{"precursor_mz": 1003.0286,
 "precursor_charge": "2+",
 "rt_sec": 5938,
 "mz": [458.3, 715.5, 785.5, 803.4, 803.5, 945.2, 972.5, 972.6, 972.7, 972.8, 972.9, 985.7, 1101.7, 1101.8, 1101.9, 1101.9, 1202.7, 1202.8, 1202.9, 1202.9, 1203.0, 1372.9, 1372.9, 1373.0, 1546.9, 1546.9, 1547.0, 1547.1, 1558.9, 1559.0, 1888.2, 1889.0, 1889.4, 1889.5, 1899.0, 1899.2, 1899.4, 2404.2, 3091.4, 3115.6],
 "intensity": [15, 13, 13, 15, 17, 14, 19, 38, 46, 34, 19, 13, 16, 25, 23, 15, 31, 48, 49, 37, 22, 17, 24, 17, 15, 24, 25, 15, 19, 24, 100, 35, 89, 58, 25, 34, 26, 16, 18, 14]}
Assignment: FADIGEGLTEGTVAE[Carbamidomethyl]VLVK
Estimated confidence: 0.40
Precursor neutral mass: 2004.043 Da
Peaks accounted for: 458.3 [y4], 715.5 [y6], 972.7 [y9], 1101.8 [y10], 1202.9 [y11], 1372.9 [y13], 1559.0 [y15], 803.5 [b8], 785.5 [b8-H2O]

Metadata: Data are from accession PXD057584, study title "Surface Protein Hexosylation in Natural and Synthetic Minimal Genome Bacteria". Organisms in this study: Mycoplasmoides genitalium G37 and Mycoplasma mycoides subsp. capri str. GM12. Recorded for this sample: strain: JCVI-Syn3A; material: membrane-enriched cell fraction; genotype: synthetic minimal genome; medium: SP4 medium with 3 mg/mL maltose; time: stationary phase; extract: trypsin/Lys-C digest, C18 cleanup. Digested with trypsin. Instrument: LTQ Orbitrap Velos Pro. The fragment scans are low resolution (about ±0.5 m/z).